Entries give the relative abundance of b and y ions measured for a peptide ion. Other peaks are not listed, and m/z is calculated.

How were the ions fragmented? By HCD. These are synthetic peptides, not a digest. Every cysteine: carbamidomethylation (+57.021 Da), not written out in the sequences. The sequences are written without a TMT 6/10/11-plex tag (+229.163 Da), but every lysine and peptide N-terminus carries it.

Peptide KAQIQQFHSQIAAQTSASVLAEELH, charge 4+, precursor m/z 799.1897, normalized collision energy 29
156.08  500 y1
269.16  125 y2
393.77  42 b3(2+)
398.20  83 y3
480.62  42 b8(3+)
509.63  208 b9(3+)
527.25  83 y4
552.32  750 b10(3+)
578.37  83 b6(2+)
590.01  667 b11(3+)
598.28  292 y5
613.69  1000 b12(3+)
637.37  750 b13(3+)
651.90  125 b7(2+)
680.06  750 b14(3+)
711.37  375 y6
713.74  292 b15(3+)
720.43  167 b8(2+)
742.75  167 b16(3+)
763.95  125 b9(2+)
766.43  83 b17(3+)
795.44  417 b18(3+)
810.44  167 y7
827.98  208 b10(2+)
828.46  125 b19(3+)
866.16  42 b20(3+)
884.52  125 b11(2+)
897.47  292 y8
920.04  250 b12(2+)
955.55  333 b13(2+)
968.50  208 y9
1019.58  125 b14(2+)
1055.54  250 y10
1156.58  292 y11
1284.64  83 y12
1355.68  83 y13
1426.72  83 y14

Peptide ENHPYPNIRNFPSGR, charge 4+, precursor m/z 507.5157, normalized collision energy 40
175.12  420 y1
232.14  40 y2
305.66  110 b3(2+)
319.17  30 y3
354.19  20 b4(2+)
359.21  340 b1
416.23  200 y4
417.22  50 y7(2+)
435.72  20 b5(2+)
473.26  810 b2
473.76  40 y8(2+)
484.25  30 b6(2+)
530.79  70 y9(2+)
570.30  40 b12(3+)
579.31  1000 y10(2+)
610.31  450 b3
660.84  210 y11(2+)
677.34  130 y6
709.37  290 y12(2+)
870.43  30 b5
946.52  50 y8

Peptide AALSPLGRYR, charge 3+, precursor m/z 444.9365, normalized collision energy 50
175.12  280 y1
301.21  780 b1
338.18  100 y2
372.24  1000 b2
381.22  20 y6(2+)
424.74  10 y7(2+)
485.33  290 b3
494.28  20 y3
551.30  20 y4
572.36  100 b4
664.39  10 y5
761.44  10 y6

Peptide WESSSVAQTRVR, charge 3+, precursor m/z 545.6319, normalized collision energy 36
175.12  733 y1
266.17  67 y4(2+)
274.19  167 y2
330.20  67 y5(2+)
365.72  167 y6(2+)
415.25  100 y7(2+)
416.25  167 b1
430.29  33 y3
458.77  67 y8(2+)
502.29  67 y9(2+)
545.29  800 b2
545.80  400 y10(2+)
610.32  367 y11(2+)
632.32  233 b3
659.39  133 y5
681.35  467 b10(2+)
719.36  367 b4
730.43  233 y6
730.89  333 b11(2+)
806.39  1000 b5
829.50  67 y7
905.46  267 b6
916.53  33 y8
976.49  167 b7
1003.56  33 y9
1090.60  67 y10
1219.64  67 y11

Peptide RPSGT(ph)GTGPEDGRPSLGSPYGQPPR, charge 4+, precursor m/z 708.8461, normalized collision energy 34
175.12  200 y1
185.12  20 y3(2+)
193.64  70 b1(2+)
272.17  80 y2
285.68  30 b3(2+)
314.19  100 b4(2+)
369.22  320 y3
386.27  90 b1
404.70  20 b5(2+)
407.71  190 y7(2+)
451.23  20 y8(2+)
497.28  50 y4
554.30  260 y5
603.97  30 y17(3+)
627.38  40 b4
628.33  50 y12(2+)
682.81  40 b11(2+)
706.38  30 y13(2+)
717.37  200 y6
734.89  1000 y14(2+)
792.40  140 y15(2+)
814.42  270 y7
856.92  60 y16(2+)
901.45  70 y8
905.45  170 y17(2+)
933.96  160 y18(2+)
958.47  150 y9
984.48  80 y19(2+)
1012.99  140 y20(2+)
1071.56  50 y10
1158.59  30 y11
1255.64  170 y12

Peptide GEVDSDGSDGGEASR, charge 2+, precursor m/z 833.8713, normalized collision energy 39
175.12  220 y1
262.15  50 y2
287.19  100 b1
333.19  230 y3
416.23  350 b2
462.23  30 y4
515.30  180 b3
519.25  30 y5
576.27  1000 y6
630.33  510 b4
691.30  30 y7
717.36  60 b5
832.39  400 b6
835.35  600 y9
889.41  60 b7
950.38  40 y10
976.44  50 b8
1037.41  320 y11
1091.47  280 b9
1148.49  40 b10
1152.44  60 y12
1205.51  40 b11
1251.51  60 y13
1334.55  70 b12
1492.62  50 b14

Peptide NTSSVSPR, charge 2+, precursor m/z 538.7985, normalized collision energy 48
175.12  490 y1
272.17  270 y2
344.21  310 b1
359.20  180 y3
445.26  190 b2
532.29  410 b3
619.32  1000 b4
632.34  130 y6
718.39  150 b5